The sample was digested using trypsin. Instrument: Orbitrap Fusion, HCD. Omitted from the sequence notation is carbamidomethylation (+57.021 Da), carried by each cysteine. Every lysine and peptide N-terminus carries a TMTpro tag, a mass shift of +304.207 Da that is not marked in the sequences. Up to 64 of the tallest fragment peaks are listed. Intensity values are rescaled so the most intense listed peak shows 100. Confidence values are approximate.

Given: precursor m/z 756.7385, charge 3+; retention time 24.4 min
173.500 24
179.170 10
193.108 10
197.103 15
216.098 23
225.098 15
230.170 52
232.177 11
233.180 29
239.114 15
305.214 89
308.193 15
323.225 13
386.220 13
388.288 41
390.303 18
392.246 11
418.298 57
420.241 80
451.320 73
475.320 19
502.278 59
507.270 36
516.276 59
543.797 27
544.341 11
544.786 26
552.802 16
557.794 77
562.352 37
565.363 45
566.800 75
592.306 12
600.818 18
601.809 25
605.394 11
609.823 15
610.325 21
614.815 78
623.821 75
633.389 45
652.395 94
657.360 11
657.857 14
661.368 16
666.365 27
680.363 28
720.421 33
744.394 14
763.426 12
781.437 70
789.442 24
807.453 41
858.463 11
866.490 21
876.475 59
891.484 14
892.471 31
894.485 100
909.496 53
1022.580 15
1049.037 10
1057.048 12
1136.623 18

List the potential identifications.
1. LGSASSSHTNIQESNK	very high

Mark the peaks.
894.49 = b7, 652.40 = y3, 305.21 = tag ion, 614.82 = b10-H2O 2+, 557.79 = b9-H2O 2+, 566.80 = b9 2+, 623.82 = b10 2+, 451.32 = y1, 781.44 = y4, 516.28 = b8 2+, 876.48 = b7-H2O, 418.30 = b1, 909.50 = y5, 565.36 = y2, 633.39 = b4, 807.45 = b6, 562.35 = b3, 507.27 = b8-H2O 2+, 720.42 = b5, 892.47 = y5-NH3, 680.36 = b11 2+, 789.44 = b6-H2O, 216.10 = int. TN, 866.49 = a7, 475.32 = b2, 390.30 = a1, 1136.62 = y7, 239.11 = int. HT, 1022.58 = y6, 225.10 = int. SH, 197.10 = int. SH-CO, 891.48 = y5-H2O, 744.39 = b12 2+, 763.43 = y4-H2O, 605.39 = a4, 544.34 = b3-H2O

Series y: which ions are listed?
y1, y2, y3, y4, y5, y6 and y7.

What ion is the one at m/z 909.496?
Identity of m/z 909.496: y5 - the last 5 residues (QESNK), charge 1+.